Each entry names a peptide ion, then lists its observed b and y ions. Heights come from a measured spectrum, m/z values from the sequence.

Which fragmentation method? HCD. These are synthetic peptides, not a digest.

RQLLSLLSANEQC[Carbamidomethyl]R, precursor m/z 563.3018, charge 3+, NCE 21
175.119	4	y1
296.629	1	y4 2+
299.687	3	b5 2+
335.150	10	y2
353.650	10	y5 2+
356.229	14	b6 2+
389.169	10	y6 2+
398.251	3	b3
412.771	34	b7 2+
432.685	29	y7 2+
456.287	30	b8 2+
463.208	24	y3
489.227	12	y8 2+
491.806	3	b9 2+
511.335	7	b4
548.827	2	b10 2+
592.251	19	y4
598.367	21	b5
613.349	13	b11 2+
677.378	2	b12 2+
706.294	64	y5
711.451	100	b6
757.393	2	b13 2+
777.331	33	y6
824.535	47	b7
864.363	78	y7
911.567	12	b8
977.447	9	y8
982.604	8	b9
1096.647	3	b10

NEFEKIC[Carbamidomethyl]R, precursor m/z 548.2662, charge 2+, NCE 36
175.119	24	y1
244.093	59	b2
288.668	13	y4 2+
335.150	44	y2
353.189	4	y5 2+
391.161	21	b3
426.723	34	y6 2+
448.234	77	y3
491.245	12	y7 2+
520.204	3	b4
576.329	89	y4
705.371	86	y5
852.440	100	y6
981.482	7	y7

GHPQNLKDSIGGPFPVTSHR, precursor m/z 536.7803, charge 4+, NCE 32
175.119	8	y1
195.088	47	b2
250.632	2	y4 2+
312.178	4	y2
348.693	42	y6 2+
383.200	2	b11 3+
399.210	9	y3
420.199	2	b4
470.754	3	y8 2+
489.244	4	b9 2+
500.258	61	y4
527.775	7	y10 2+
534.242	5	b5
537.626	16	y15 3+
545.786	2	b10 2+
574.296	3	b11 2+
599.326	32	y5
602.807	41	b12 2+
618.327	2	y17 3+
647.326	14	b6
650.678	3	y18 3+
651.333	6	b13 2+
696.379	100	y6
724.868	16	b14 2+
749.394	3	y14 2+
843.447	8	y7
890.448	3	b8
940.500	2	y8
997.521	2	y9
1054.543	4	y10
1254.659	4	y12

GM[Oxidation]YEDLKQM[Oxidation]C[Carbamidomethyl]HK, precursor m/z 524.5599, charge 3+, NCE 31
147.113	8	y1
205.064	30	b2
284.172	4	y2
360.152	1	y5 2+
424.199	6	y6 2+
444.202	3	y3
480.741	27	y7 2+
538.255	21	y8 2+
591.238	5	y4
602.776	25	y9 2+
684.308	100	y10 2+
719.296	10	y5
847.391	5	y6
960.475	1	y7
1075.502	3	y8

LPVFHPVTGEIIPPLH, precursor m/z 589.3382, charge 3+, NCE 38
156.077	38	y1
211.144	10	b2
232.137	10	y4 2+
269.161	6	y2
310.213	2	b3
366.214	21	y3
446.258	1	b8 2+
463.266	100	y4
539.290	3	b10 2+
576.350	5	y5
594.340	10	b5
778.435	1	y14 2+
790.461	1	b7
948.530	1	b9
1077.573	15	b10
1172.667	2	y11
1190.657	6	b11

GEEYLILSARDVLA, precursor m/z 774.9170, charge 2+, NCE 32
187.071	55	b2
203.139	19	y2
316.114	55	b3
479.177	21	b4
573.336	13	y5
592.261	24	b5
644.373	28	y6
705.345	11	b6
731.405	85	y7
844.489	100	y8
957.573	70	y9
1070.657	34	y10
1132.600	6	b10
1233.720	7	y11
1247.627	27	b11
1346.695	13	b12

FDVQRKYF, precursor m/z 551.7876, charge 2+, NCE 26
166.086	40	y1
263.103	21	b2
329.150	23	y2
362.171	5	b3
371.206	3	y5 2+
387.716	6	b6 2+
420.740	90	y6 2+
457.245	3	y3
469.248	100	b7 2+
478.253	63	y7 2+
613.346	8	y4
646.331	5	b5
741.404	21	y5
774.426	38	b6
840.473	21	y6
937.489	50	b7
955.500	15	y7

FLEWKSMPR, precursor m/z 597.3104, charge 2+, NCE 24
175.119	4	y1
261.160	77	b2
272.172	23	y2
390.202	65	b3
402.713	33	y6 2+
403.212	26	y3
467.234	91	y7 2+
490.244	96	y4
523.776	55	y8 2+
576.282	23	b4
618.339	82	y5
704.377	8	b5
791.409	8	b6
804.419	100	y6
922.449	7	b7
933.461	97	y7
1046.545	4	y8

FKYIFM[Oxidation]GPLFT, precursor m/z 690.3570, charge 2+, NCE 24
120.066	21	y1
267.134	90	y2
276.171	44	b2
439.234	13	b3
452.225	1	b7 2+
477.271	9	y4
500.752	8	b8 2+
534.292	30	y5
552.318	42	b4
557.294	26	b9 2+
616.823	85	y10 2+
630.828	49	b10 2+
699.386	23	b5
828.396	38	y7
846.422	26	b6
903.443	11	b7
941.480	4	y8
1000.496	6	b8
1104.543	21	y9
1113.580	100	b9
1232.638	2	y10
1260.649	15	b10

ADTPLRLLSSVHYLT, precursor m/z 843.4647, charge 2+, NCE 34
187.071	5	b2
233.150	3	y2
288.119	3	b3
440.766	3	b8 2+
527.798	3	b10 2+
533.272	10	y4
577.332	2	b11 2+
645.862	74	b12 2+
651.382	5	y11 2+
654.357	3	b6
699.909	2	y12 2+
727.394	20	b13 2+
750.433	6	y13 2+
767.441	3	b7
783.936	6	b14 2+
880.525	5	b8
1054.589	22	b10
1153.658	100	b11
1290.716	8	b12

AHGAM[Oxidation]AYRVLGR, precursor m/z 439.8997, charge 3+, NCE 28
175.119	1	y1
209.103	39	b2
266.125	3	b3
345.224	1	y3
417.751	1	y7 2+
444.293	2	y4
491.269	1	y8 2+
526.787	5	y9 2+
555.298	100	y10 2+
623.827	3	y11 2+

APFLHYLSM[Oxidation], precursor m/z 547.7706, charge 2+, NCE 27
166.053	54	y1
169.097	19	b2
253.085	83	y2
316.166	7	b3
365.190	2	b6 2+
366.169	8	y3
421.732	2	b7 2+
429.250	3	b4
463.726	4	y7 2+
465.248	3	b8 2+
512.252	100	y8 2+
529.233	10	y4
566.309	13	b5
666.292	12	y5
729.372	19	b6
779.376	13	y6
842.456	40	b7
926.444	34	y7
929.488	20	b8
1023.497	7	y8

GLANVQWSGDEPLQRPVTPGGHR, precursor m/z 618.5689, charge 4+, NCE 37
171.113	21	b2
175.119	24	y1
242.150	8	b3
262.140	15	y5 2+
356.193	5	b4
369.199	3	y3
426.221	12	y4
438.918	5	y12 3+
455.261	10	b5
488.775	5	y9 2+
523.274	31	y5
552.805	16	y10 2+
583.320	4	b6
609.347	17	y11 2+
624.321	6	y6
657.873	100	y12 2+
722.394	36	y13 2+
723.390	15	y7
769.399	2	b7
779.908	11	y14 2+
808.419	27	y15 2+
820.442	20	y8
851.935	32	y16 2+
944.974	15	y17 2+
1009.004	3	y18 2+